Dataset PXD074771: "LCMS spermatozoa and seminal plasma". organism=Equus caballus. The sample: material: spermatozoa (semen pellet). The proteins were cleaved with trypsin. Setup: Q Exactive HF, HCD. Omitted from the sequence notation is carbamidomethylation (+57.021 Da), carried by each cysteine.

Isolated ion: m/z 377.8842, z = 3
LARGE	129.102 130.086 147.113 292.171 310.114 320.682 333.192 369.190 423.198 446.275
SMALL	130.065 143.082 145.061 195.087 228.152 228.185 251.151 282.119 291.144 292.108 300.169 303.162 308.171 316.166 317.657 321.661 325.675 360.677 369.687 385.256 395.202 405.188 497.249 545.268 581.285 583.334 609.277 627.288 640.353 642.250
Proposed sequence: RDPAGHLPLR
Estimated confidence: 90%
Mods: none
Formula: C49H82N18O13
Share of listed intensity explained: 16%
Cleavages seen: 4 of 9
From protein: alpha-mannosidase (MAN2C1, F6YTG8)
Precursor neutral mass: 1130.631 Da
Assignments: b(6)++ = 317.657, b(3) = 369.190, y(3) = 385.256, b(4)-NH3 = 423.198, b(5) = 497.249